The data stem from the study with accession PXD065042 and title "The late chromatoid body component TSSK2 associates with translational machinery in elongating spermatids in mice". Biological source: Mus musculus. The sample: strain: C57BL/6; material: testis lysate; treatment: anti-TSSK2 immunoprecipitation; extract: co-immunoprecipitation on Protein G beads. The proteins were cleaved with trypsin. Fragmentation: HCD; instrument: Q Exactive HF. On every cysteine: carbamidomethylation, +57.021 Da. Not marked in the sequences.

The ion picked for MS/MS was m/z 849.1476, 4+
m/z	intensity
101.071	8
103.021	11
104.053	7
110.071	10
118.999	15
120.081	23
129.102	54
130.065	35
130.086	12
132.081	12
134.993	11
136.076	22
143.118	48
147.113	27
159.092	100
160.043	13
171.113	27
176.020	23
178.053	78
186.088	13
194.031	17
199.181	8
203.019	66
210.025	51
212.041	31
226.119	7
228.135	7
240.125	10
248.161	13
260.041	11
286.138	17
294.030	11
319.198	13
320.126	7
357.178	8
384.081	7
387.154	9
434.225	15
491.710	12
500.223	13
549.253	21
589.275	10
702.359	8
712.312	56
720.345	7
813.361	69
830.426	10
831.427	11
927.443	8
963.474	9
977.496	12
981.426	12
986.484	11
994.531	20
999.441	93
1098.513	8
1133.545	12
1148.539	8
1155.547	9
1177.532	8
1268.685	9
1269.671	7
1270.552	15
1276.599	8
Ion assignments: 101.071 is immonium Q; 120.081 is immonium F; 129.102 is y1-H2O; 130.086 is y1-NH3; 136.076 is immonium Y; 143.118 is a2; 147.113 is y1; 159.092 is immonium W; 171.113 is b2; 186.088 is int AN; 248.161 is y2; 286.138 is b3; 319.198 is y3; 357.178 is b4; 434.225 is y4; 491.710 is y8-NH3(2+); 500.223 is y8(2+); 549.253 is y5; 712.312 is y6; 813.361 is y7; 981.426 is y8-H2O; 986.484 is b10; 999.441 is y8; 1098.513 is y9; 1133.545 is b11; 1155.547 is y10; 1270.552 is y11
First choice: AVDAETAEKAFKQYANDNGVDGVWTYDDATK with an M+1 precursor, leaning; alternatively AVDAETAEKAFKQYANDN[Deamidated]GVDGVWTYDDATK, doubtful; alternatively AVDAETAEKAFKQYAN[Deamidated]DNGVDGVWTYDDATK, doubtful
Protein match: Immunoglobulin G-binding protein G (spg, P06654)
Location: 316-346
Precursor neutral mass: 3392.561 Da (M+1 peak)